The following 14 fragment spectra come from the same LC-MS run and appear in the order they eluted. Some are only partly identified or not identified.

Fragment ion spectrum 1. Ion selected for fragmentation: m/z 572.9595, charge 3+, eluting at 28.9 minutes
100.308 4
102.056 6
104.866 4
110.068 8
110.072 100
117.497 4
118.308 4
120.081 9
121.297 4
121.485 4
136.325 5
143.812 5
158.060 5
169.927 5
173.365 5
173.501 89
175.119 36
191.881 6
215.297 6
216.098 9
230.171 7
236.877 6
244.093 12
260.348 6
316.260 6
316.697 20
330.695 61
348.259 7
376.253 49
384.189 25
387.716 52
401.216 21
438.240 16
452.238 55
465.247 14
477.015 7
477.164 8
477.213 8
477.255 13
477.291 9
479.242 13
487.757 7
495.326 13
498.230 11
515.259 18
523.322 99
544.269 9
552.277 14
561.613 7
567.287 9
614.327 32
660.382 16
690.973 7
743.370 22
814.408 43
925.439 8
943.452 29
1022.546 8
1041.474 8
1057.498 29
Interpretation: [TMTpro]-AFHNEAQ[Deamidated]VNPER, probability 99%
Protein: T-complex protein 1 subunit alpha (Tcp1, P11983) | Position in protein: 469-480
Ion assignments:
y(1): 175.119
y(3): 401.216
y(4): 515.259
y(5): 614.327
y(6): 743.370
y(7): 814.408
y(8): 943.452
y(9): 1057.498
b(1): 376.253
b(2): 523.322
b(3): 660.382
b(3)(2+): 330.695
b(4)(2+): 387.716
b(5)(2+): 452.238
b(6)(2+): 487.757
b(7)(2+): 552.277
y(3)-NH3: 384.189
y(4)-NH3: 498.230
y(8)-H2O: 925.439
b(6)-NH3(2+): 479.242
a(1): 348.259
a(2): 495.326
prec-NH3(3+): 567.287
int. NE-CO: 216.098
int. NE: 244.093
immonium E: 102.056
immonium H: 110.072
immonium F: 120.081

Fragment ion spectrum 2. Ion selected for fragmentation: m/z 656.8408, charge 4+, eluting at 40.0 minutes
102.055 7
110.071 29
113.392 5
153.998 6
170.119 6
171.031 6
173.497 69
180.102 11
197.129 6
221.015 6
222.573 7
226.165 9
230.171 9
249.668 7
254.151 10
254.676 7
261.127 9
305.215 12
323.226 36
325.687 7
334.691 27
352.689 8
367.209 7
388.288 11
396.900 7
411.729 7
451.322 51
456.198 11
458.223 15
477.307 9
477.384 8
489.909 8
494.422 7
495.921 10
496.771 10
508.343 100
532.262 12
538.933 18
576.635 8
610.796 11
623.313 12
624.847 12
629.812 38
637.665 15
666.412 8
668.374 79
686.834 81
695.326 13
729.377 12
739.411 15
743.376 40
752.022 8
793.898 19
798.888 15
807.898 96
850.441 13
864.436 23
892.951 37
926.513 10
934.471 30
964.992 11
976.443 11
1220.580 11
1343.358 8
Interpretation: [TMTpro]-TGVHHYSGN[Deamidated]NIELGTAC[Carbamidomethyl]GK[TMTpro], probability 80% or other, probability 20%
Ion assignments:
y(1): 451.322
y(1)(2+): 226.165
y(2): 508.343
y(2)(2+): 254.676
y(3): 668.374
y(3)(2+): 334.691
y(4): 739.411
b(9)(2+): 629.812
b(10)(2+): 686.834
b(10)(3+): 458.223
b(11)(2+): 743.376
b(11)(3+): 495.921
b(12)(2+): 807.898
b(12)(3+): 538.933
b(13)(2+): 864.436
b(13)(3+): 576.635
b(14)(2+): 892.951
y(5)-H2O(2+): 411.729
b(12)-H2O(2+): 798.888
b(15)-H2O(2+): 934.471
immonium E: 102.055
immonium H: 110.071
whole tag: 305.215

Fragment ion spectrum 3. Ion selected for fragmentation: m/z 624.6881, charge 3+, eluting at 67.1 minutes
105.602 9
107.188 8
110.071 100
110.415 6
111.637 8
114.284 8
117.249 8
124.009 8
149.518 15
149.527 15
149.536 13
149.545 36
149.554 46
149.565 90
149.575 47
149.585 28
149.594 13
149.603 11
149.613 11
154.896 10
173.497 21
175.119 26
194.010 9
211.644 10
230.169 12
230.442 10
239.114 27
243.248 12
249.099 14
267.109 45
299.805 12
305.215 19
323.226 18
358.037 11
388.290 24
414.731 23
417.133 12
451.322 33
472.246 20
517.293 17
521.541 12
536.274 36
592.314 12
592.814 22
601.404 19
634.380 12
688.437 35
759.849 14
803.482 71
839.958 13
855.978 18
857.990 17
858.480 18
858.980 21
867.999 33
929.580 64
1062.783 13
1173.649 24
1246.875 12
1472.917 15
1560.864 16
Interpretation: HEK[TMTpro]EDGAISTIVLR, probability 99%
Ion assignments:
y(1): 175.119
y(5): 601.404
y(6): 688.437
y(9): 929.580
y(11): 1173.649
y(12)(2+): 803.482
y(13)(2+): 867.999
b(2): 267.109
b(4)(2+): 414.731
b(5)(2+): 472.246
b(7)(2+): 536.274
b(8)(2+): 592.814
b(2)-H2O: 249.099
a(2): 239.114
immonium H: 110.071
whole tag: 305.215

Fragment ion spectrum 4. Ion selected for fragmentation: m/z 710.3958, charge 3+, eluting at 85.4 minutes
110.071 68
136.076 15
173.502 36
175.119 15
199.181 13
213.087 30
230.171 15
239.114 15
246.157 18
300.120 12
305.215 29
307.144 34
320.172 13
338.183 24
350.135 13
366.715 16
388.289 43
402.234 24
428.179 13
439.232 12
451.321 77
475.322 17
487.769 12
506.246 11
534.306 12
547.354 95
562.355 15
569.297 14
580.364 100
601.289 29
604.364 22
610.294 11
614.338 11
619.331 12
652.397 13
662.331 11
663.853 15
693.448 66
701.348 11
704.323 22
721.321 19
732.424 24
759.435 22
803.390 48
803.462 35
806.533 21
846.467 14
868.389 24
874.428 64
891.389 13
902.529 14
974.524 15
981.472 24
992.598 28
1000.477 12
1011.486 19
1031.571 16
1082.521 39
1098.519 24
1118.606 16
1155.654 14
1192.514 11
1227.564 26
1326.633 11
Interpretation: K[TMTpro]NPDSQYGELIEK[TMTpro], probability 99%
Protein: UMP-CMP kinase (Cmpk1, Q9DBP5) | Position in protein: 43-55
Ion assignments:
y(1): 451.321
y(2): 580.364
y(3): 693.448
y(4): 806.533
y(6): 992.598
y(7): 1155.654
b(2): 547.354
b(4): 759.435
b(5): 846.467
b(6): 974.524
b(6)(2+): 487.769
b(7)(2+): 569.297
b(9)(2+): 662.331
y(2)-H2O: 562.355
int. PDS: 300.120
int. YGE: 350.135
int. PDSQ: 428.179
immonium Y: 136.076
whole tag: 305.215

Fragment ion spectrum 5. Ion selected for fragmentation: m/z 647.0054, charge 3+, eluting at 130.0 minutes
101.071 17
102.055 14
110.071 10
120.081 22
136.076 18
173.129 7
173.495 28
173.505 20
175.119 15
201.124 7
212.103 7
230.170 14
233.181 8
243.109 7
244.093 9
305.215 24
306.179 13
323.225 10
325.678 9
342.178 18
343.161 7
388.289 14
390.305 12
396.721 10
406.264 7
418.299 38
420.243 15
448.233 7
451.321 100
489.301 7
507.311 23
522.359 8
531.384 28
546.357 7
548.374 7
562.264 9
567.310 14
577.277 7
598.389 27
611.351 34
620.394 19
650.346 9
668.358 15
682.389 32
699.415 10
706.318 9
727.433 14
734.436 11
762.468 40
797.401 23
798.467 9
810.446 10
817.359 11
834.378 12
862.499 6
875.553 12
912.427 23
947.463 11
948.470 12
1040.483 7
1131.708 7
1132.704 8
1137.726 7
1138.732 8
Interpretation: [TMTpro]-TTLNQQIQEELC[Carbamidomethyl]R at M+2, probability 60% or [TMTpro]-TTLNQQ[Deamidated]IQEELC[Carbamidomethyl]R at M+1, probability 30%
Protein: Golgb1 protein (Golgb1, B2RWW2) | Position in protein: 1883-1895
Ion assignments (top candidate):
y(1): 175.119
y(3): 448.233
y(4): 577.277
y(5): 706.318
y(6): 834.378
y(7): 947.463
b(1): 406.264
b(2): 507.311
b(3): 620.394
b(4): 734.436
b(5): 862.499
y(6)-NH3: 817.359
b(2)-H2O: 489.301
immonium Q: 101.071
immonium E: 102.055
whole tag: 305.215
y(7) 13C: 948.470

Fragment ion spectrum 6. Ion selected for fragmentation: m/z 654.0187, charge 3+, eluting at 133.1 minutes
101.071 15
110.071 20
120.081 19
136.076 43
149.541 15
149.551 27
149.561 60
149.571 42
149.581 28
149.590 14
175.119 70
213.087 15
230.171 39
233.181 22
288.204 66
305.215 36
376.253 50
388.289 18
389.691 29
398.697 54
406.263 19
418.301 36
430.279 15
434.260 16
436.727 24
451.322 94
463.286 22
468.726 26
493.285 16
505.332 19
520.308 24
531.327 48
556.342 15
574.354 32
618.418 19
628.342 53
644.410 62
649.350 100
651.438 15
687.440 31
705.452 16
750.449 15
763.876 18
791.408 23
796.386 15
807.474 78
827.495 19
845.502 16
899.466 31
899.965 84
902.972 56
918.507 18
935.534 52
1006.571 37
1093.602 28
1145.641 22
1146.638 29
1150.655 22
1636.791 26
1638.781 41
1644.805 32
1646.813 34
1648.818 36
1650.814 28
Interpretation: [TMTpro]-APTLASLEN[Deamidated]C[Carbamidomethyl]M[Oxidation]K[TMTpro], probability 40% or [TMTpro]-APTLASLENC[Carbamidomethyl]M[Oxidation]K[TMTpro] at M+1, probability 10% or other, probability 50%
Ion assignments (top candidate):
y(1): 451.322
b(1): 376.253
b(3): 574.354
b(4): 687.440
b(6): 845.502
b(3)-H2O: 556.342
b(6)-H2O: 827.495
whole tag: 305.215

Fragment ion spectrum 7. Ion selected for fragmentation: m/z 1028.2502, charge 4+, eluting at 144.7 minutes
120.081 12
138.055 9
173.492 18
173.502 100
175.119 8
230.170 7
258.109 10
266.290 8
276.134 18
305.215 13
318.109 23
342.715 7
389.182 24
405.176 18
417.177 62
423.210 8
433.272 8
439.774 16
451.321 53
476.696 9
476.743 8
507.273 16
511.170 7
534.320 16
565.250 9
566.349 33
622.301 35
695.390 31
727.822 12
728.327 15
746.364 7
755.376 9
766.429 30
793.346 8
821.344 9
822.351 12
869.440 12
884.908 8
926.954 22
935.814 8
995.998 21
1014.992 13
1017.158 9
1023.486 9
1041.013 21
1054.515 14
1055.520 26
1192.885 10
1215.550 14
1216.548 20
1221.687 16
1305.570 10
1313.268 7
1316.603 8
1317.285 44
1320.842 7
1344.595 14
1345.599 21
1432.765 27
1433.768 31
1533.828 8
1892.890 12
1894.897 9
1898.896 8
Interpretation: [TMTpro]-GATPAEDDEDK[TMTpro]DIDLFGSDEEEEDK[TMTpro]EAAR at M+1, probability 90%
Protein: Elongation factor 1-delta (Eef1d, P57776) | Position in protein: 145-173
Ion assignments:
y(1): 175.119
y(5)(2+): 439.774
y(10)(2+): 755.376
y(13)(2+): 884.908
y(15)(2+): 1014.992
b(2): 433.272
b(3): 534.320
b(10): 1305.570
b(11)(2+): 869.440
b(12)(2+): 926.954
b(14)(2+): 1041.013
y(10)-H2O(2+): 746.364
prec-H2O(4+): 1023.486
immonium F: 120.081
whole tag: 305.215

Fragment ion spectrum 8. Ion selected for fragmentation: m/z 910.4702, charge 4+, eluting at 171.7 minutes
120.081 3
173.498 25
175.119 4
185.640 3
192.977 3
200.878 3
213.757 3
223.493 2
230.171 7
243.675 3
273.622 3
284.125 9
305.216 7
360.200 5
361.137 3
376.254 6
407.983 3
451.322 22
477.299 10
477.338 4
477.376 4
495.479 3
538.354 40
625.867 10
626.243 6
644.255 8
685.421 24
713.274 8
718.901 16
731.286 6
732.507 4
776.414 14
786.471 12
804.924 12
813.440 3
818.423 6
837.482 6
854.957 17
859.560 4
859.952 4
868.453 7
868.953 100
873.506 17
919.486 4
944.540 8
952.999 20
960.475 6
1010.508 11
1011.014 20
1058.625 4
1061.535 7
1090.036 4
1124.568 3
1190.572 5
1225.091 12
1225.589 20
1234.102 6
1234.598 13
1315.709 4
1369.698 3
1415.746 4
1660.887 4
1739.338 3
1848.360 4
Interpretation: [TMTpro]-ATPEDK[TMTpro]GEDGQPADTGSDSILASTFSK[TMTpro] at M+2, probability 99%
Protein: tRNA (guanine-N(7)-)-methyltransferase non-catalytic subunit WDR4 (Wdr4, Q9EP82) | Position in protein: 47-73
Ion assignments:
y(1): 451.322
y(2): 538.354
y(3): 685.421
y(4): 786.471
y(5): 873.506
y(6): 944.540
b(1): 376.254
b(2): 477.299
b(5): 818.423
b(6)(2+): 625.867
b(8)(2+): 718.901
b(9)(2+): 776.414
b(10)(2+): 804.924
b(11)(2+): 868.953
b(13)(2+): 952.999
b(14)(2+): 1010.508
b(18)(2+): 1190.572
b(19)(2+): 1234.102
b(11)-H2O(2+): 859.952
b(19)-H2O(2+): 1225.091
b(19)-NH3(2+): 1225.589
int. PAD: 284.125
int. DTGS: 361.137
immonium F: 120.081
whole tag: 305.216
b(14)(2+) 13C: 1011.014
b(19)(2+) 13C: 1234.598

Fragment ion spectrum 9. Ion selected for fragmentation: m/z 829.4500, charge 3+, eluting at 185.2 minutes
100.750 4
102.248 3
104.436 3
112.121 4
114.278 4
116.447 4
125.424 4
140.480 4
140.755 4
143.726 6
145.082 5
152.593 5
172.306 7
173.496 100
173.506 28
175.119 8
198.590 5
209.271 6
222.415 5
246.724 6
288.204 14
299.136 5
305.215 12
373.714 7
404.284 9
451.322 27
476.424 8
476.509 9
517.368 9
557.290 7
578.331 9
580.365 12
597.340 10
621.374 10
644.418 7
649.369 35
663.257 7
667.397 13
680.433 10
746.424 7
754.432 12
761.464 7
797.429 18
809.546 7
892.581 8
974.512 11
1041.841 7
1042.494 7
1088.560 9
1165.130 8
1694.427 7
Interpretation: [TMTpro]-LC[Carbamidomethyl]APPMNTQTSLLSSEK[TMTpro] at M+1, probability 99%
Protein: Ubiquitin carboxyl-terminal hydrolase 19 (Usp19, Q3UJD6) | Position in protein: 247-263
Ion assignments:
y(1): 451.322
y(2): 580.365
y(3): 667.397
y(4): 754.432
b(2): 578.331
b(3): 649.369
b(4): 746.424
b(6): 974.512
b(7): 1088.560
a(3): 621.374
whole tag: 305.215

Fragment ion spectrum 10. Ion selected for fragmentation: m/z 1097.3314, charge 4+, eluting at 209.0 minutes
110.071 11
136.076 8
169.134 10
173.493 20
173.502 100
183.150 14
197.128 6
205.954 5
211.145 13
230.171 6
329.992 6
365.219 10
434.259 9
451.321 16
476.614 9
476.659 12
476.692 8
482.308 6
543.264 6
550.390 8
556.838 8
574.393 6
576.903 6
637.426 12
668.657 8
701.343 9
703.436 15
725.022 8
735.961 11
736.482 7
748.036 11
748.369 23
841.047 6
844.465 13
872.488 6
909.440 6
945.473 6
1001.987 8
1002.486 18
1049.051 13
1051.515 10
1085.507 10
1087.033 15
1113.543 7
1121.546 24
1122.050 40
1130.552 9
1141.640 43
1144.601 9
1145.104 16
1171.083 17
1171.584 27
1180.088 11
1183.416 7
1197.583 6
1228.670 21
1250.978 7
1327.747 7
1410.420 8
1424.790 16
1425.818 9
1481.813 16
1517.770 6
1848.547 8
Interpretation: [TMTpro]-EHQEQEPELGGAHAANVASVPIATYGPVSPTVSFQPLPR at M+1, probability 90%
Protein: Mitochondrial antiviral-signaling protein (Mavs, Q8VCF0) | Position in protein: 192-230
Ion assignments:
y(4): 482.308
y(7): 844.465
y(10): 1141.640
y(11): 1228.670
y(12): 1327.747
y(13): 1424.790
y(14): 1481.813
b(1): 434.259
b(6): 1085.507
b(6)(2+): 543.264
b(14)(2+): 909.440
b(16)(2+): 1001.987
b(17)(2+): 1051.515
b(17)(3+): 701.343
b(18)(2+): 1087.033
b(18)(3+): 725.022
b(19)(2+): 1130.552
b(20)(2+): 1180.088
b(19)-H2O(2+): 1121.546
b(19)-NH3(2+): 1122.050
b(20)-H2O(2+): 1171.083
b(20)-NH3(2+): 1171.584
int. VP-CO: 169.134
int. PI-CO: 183.150
int. VP: 197.128
int. PI: 211.145
immonium H: 110.071
immonium Y: 136.076
b(16)(2+) 13C: 1002.486

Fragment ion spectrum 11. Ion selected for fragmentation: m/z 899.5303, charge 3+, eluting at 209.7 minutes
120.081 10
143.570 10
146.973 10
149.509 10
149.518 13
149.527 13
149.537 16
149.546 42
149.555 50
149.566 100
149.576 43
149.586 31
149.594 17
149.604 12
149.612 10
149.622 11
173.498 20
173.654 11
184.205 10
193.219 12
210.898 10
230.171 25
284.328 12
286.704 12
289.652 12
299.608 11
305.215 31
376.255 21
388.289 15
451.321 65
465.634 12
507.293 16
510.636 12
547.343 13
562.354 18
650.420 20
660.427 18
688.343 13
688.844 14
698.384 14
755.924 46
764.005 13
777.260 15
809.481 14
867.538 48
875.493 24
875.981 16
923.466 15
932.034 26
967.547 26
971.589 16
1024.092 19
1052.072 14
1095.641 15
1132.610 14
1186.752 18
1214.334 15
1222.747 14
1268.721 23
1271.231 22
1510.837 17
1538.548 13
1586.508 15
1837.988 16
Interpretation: [TMTpro]-AMPNTRPPIIDAPALALAQK[TMTpro], probability 85% or other, probability 15%
Protein: Multifunctional protein CAD (Cad, B2RQC6) | Position in protein: 1502-1521 | Termini: one end was not made by the enzyme
Ion assignments:
y(1): 451.321
y(3): 650.420
y(9): 1186.752
y(18)(2+): 1095.641
b(1): 376.255
b(2): 507.293
b(11): 1510.837
b(11)(2+): 755.924
b(14)(2+): 875.493
b(15)(2+): 932.034
b(16)(2+): 967.547
b(17)(2+): 1024.092
y(2)-NH3: 562.354
whole tag: 305.215

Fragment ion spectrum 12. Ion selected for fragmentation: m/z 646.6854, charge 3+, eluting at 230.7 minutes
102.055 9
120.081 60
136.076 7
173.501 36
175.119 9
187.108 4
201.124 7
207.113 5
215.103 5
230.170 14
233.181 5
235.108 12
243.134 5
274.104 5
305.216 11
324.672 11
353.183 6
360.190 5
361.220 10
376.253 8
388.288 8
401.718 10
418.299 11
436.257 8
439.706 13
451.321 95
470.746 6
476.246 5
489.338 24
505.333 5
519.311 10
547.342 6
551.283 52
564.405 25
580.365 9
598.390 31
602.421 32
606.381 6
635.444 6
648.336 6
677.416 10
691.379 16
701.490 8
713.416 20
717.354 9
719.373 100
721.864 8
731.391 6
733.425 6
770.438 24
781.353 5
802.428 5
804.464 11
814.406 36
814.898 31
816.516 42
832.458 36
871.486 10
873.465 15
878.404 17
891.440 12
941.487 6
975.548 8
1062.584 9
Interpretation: [TMTpro]-MDPAIFSTGDFK[TMTpro] at M+1, probability 99%
Protein: Autophagy-related protein 2 homolog B (Atg2b, Q80XK6) | Position in protein: 549-560
Ion assignments:
y(1): 451.321
y(2): 598.390
y(3): 713.416
y(4): 770.438
y(5): 871.486
b(1): 436.257
b(2): 551.283
b(3): 648.336
b(4): 719.373
b(5): 832.458
y(6)-NH3: 941.487
a(4): 691.379
a(5): 804.464
int. FS-CO: 207.113
int. FS: 235.108
int. TGD: 274.104
immonium F: 120.081
whole tag: 305.216

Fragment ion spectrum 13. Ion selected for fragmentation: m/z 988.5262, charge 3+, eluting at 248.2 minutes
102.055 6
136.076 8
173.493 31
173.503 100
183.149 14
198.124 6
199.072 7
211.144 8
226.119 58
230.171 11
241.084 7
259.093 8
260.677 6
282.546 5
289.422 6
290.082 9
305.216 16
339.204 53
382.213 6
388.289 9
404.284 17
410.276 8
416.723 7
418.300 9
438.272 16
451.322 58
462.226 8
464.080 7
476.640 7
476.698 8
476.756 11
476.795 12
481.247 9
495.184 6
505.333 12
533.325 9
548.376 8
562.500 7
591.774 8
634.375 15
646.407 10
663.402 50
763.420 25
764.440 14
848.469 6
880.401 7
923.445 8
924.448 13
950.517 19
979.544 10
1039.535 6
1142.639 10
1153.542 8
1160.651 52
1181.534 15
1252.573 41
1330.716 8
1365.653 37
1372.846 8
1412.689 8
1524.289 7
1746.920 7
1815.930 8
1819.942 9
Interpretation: [TMTpro]-VTEEC[Carbamidomethyl]EEAIPQLVPIGETPDK[TMTpro] at M+1, probability 99%
Protein: Ribosomal L1 domain-containing protein 1 (Rsl1d1, Q8BVY0) | Position in protein: 343-363
Ion assignments:
y(1): 451.322
y(3): 663.402
y(6): 950.517
y(8): 1160.651
b(1): 404.284
b(2): 505.333
b(3): 634.375
b(4): 763.420
b(5): 923.445
b(7): 1181.534
b(8): 1252.573
b(9): 1365.653
y(8)-H2O: 1142.639
a(7): 1153.542
int. IPQ: 339.204
int. PQLV: 438.272
immonium E: 102.055
whole tag: 305.216
b(5) 13C: 924.448

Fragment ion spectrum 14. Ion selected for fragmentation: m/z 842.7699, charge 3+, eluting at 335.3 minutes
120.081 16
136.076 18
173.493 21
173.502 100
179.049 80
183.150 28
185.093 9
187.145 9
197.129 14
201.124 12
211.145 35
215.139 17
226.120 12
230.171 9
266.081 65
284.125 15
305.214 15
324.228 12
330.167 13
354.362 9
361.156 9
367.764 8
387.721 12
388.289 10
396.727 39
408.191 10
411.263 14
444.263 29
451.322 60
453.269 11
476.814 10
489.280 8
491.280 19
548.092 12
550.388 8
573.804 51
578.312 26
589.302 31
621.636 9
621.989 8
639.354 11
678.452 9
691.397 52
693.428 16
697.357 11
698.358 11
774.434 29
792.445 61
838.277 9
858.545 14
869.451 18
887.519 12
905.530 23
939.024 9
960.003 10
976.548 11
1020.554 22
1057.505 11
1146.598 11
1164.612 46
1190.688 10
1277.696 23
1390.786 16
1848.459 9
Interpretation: [TMTpro]-ADSLTLDSGLLTTSADAPLLSC[Carbamidomethyl] at M+1, probability 99%
Ion assignments:
y(1): 179.049
y(2): 266.081
y(5): 589.302
b(2): 491.280
b(3): 578.312
b(4): 691.397
b(5): 792.445
b(6): 905.530
b(7): 1020.554
b(9): 1164.612
b(10): 1277.696
b(11): 1390.786
y(3)-H2O: 361.156
b(5)-H2O: 774.434
b(6)-H2O: 887.519
b(9)-H2O: 1146.598
int. DAP: 284.125
int. PLL: 324.228
int. TLD: 330.167
int. PLLS: 411.263
whole tag: 305.214

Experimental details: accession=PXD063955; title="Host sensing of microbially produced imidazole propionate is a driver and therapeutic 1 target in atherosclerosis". The sample was taken from Mus musculus. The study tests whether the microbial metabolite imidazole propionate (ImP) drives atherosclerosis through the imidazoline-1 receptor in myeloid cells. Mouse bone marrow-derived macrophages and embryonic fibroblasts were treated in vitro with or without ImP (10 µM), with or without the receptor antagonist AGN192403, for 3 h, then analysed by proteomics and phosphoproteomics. Enzymatic digestion was performed using trypsin. How were the spectra acquired? On Orbitrap Fusion, using HCD.